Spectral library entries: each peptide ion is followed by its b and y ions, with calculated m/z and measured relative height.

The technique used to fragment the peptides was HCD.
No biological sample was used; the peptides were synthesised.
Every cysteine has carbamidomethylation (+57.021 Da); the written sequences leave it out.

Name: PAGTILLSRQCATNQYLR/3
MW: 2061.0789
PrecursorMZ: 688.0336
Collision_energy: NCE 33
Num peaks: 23
169.097 237 b2
175.119 124 y1
226.119 144 b3
288.203 21 y2
327.166 124 b4
440.250 41 b5
451.266 21 y3
553.334 31 b6
579.325 31 y4
599.324 10 b11++
655.325 31 y10++
693.368 31 y5
698.841 144 y11++
755.383 268 y12++
794.416 51 y6
811.925 484 y13++
865.453 41 y7
868.467 340 y14++
918.991 134 y15++
947.502 999 y16++
983.020 937 y17++
1025.483 21 y8
1153.542 51 y9

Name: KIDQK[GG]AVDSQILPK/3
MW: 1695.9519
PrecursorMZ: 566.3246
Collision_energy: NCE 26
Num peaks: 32
147.113 50 y1
242.186 70 b2
244.166 500 y2
343.216 20 y6++
357.213 90 b3
357.250 100 y3
364.208 80 b5++
399.727 230 b6++
400.729 20 y7++
449.261 230 b7++
450.263 60 y8++
470.334 70 y4
485.272 80 b4
506.775 120 b8++
550.291 30 b9++
598.392 60 y5
606.851 60 y10++
614.320 120 b10++
670.862 180 b11++
685.424 290 y6
727.410 250 b5
728.394 100 y12++
775.930 10 b13++
784.936 30 y13++
798.447 260 b6
800.451 999 y7
897.515 50 b7
899.520 400 y8
970.557 120 y9
1012.542 20 b8
1099.574 10 b9
1227.633 10 b10

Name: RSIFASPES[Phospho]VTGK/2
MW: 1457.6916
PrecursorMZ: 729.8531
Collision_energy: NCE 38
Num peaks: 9
147.113 450 y1
204.134 639 y2
244.140 40 b2
305.182 549 y3
357.224 60 b3
504.293 120 b4
575.330 250 b5
662.362 999 b6
888.457 220 b8

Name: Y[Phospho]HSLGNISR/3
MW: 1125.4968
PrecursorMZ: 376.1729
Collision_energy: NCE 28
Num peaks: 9
175.119 390 y1
262.151 999 y2
375.235 340 y3
381.096 579 b2
468.128 330 b3
489.278 80 y4
581.212 90 b4
638.233 300 b5
752.276 250 b6